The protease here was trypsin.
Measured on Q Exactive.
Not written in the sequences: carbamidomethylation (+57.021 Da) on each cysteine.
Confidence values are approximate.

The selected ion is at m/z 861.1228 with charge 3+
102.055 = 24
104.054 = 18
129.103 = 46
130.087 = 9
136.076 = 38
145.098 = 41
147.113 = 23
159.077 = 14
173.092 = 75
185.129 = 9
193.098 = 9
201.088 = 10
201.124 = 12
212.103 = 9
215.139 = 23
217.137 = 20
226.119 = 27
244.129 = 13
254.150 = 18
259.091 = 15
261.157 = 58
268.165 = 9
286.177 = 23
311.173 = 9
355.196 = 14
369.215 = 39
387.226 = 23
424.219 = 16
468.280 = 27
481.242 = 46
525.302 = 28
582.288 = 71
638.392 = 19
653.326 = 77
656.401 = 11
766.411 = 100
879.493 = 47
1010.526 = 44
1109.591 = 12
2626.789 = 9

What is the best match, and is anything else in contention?
  TALTVGIGTITDAEEVMILATGYNK (almost certain)

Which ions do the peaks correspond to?
- y1, 147.113
- y2, 261.157
- y3, 424.219
- y4, 481.242
- y5, 582.288
- y6, 653.326
- y7, 766.411
- y8, 879.493
- y9, 1010.526
- y10, 1109.591
- b2, 173.092
- b3, 286.177
- b4, 387.226
- b7, 656.401
- y1-H2O, 129.103
- y1-NH3, 130.087
- y2-NH3, 244.129
- b3-H2O, 268.165
- b4-H2O, 369.215
- b5-H2O, 468.280
- b6-H2O, 525.302
- b7-H2O, 638.392
- a2, 145.098
- int GT, 159.077
- int AL, 185.129
- int AE, 201.088
- int TV, 201.124
- int LT, 215.139
- int EE, 259.091
- imm. E, 102.055
- imm. M, 104.054
- imm. Y, 136.076

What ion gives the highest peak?
At m/z 766.411 the ion is y7, which denotes the last 7 residues (LATGYNK), charge 1+.

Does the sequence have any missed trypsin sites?
No, none.

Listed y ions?
y1, y2, y3, y4, y5, y6, y7, y8, y9 and y10.

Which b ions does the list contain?
b2, b3, b4 and b7.